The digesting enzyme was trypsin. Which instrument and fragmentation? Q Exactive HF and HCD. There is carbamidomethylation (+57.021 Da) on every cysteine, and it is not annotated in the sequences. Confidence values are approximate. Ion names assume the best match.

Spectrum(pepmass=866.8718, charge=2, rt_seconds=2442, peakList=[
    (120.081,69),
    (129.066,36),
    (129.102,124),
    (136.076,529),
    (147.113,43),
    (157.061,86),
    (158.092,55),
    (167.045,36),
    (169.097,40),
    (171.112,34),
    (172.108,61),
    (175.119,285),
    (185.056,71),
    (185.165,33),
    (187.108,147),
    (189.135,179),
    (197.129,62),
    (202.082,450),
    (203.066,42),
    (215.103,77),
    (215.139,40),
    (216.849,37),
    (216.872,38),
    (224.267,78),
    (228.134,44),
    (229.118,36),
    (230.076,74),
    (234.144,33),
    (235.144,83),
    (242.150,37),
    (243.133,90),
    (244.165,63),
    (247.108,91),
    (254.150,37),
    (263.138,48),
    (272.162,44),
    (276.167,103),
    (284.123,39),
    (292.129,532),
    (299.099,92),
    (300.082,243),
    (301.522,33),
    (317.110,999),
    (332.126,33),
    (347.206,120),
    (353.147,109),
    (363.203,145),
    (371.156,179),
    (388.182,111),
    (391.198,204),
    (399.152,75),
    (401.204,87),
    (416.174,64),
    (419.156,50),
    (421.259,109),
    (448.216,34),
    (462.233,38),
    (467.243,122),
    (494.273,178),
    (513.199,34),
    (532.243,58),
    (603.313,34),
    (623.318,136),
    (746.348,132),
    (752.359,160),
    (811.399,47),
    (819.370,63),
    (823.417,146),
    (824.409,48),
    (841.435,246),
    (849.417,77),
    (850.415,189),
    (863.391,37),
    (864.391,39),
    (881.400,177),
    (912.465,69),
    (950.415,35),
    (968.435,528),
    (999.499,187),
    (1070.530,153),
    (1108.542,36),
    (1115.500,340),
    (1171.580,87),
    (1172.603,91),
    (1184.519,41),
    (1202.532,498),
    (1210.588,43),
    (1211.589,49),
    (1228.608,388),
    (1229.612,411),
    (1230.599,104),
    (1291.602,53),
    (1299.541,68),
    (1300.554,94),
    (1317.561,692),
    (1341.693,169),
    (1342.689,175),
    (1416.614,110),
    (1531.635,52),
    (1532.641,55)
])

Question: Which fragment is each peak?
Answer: y1+ +R = 175.119, y2+ +T = 276.167, y3+ +A = 347.206, y4+ +F = 494.273, y5+ +E = 623.318, y6+ +E = 752.359, y7+ +E = 881.400, y8+ +S = 968.435, y9+ +F = 1115.500, y10+ +S = 1202.532, y11+ +D = 1317.561, b2+ +SN = 202.082, b3+ +D = 317.110, b4+ +V = 416.174, y1-NH3+ = 158.092, y7-H2O+ = 863.391, y8-H2O+ = 950.415, y10-H2O+ = 1184.519, y11-H2O+ = 1299.541, b2-NH3+ = 185.056, b3-H2O+ = 299.099, b3-NH3+ = 300.082, b4-NH3+ = 399.152, b5-H2O+ = 513.199, a4+ = 388.182, int DV-CO = 187.108, int DS = 203.066, int DV = 215.103, int ND = 230.076, F immonium = 120.081, y7-H2O+ M+1 = 864.391, y11-H2O+ M+1 = 1300.554

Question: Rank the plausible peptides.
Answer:
* SNDVDSFSEEEFATR (firm, 99%)